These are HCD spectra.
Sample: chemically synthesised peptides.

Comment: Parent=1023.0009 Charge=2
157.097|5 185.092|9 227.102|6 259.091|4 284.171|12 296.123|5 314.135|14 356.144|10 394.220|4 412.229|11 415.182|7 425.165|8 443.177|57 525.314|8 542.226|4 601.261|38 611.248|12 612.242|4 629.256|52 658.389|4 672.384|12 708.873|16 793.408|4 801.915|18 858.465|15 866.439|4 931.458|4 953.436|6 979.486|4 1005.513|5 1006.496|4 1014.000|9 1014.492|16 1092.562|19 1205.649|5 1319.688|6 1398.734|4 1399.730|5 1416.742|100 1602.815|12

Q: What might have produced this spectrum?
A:
#1 SPEEWPNLAYWFIQHK (0.99)

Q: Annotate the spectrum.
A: a2 (157.097), b2 (185.092), int PE (227.102), int EE (259.091), y2 (284.171), b3-H2O (296.123), b3 (314.135), int PEE (356.144), y3-H2O (394.220), y3 (412.229), a4 (415.182), b4-H2O (425.165), b4 (443.177), y4 (525.314), int PEEW (542.226), a5 (601.261), b5-H2O (611.248), b5 (629.256), y5 (672.384), y11^2 (708.873), y12-NH3^2 (793.408), y12^2 (801.915), y6 (858.465), y13^2 (866.439), b8 (953.436), y15^2 (979.486), precursor-H2O^2 (1014.000), precursor-NH3^2 (1014.492), y8 (1092.562), y9 (1205.649), y10 (1319.688), y11-NH3 (1399.730), y11 (1416.742), y12 (1602.815)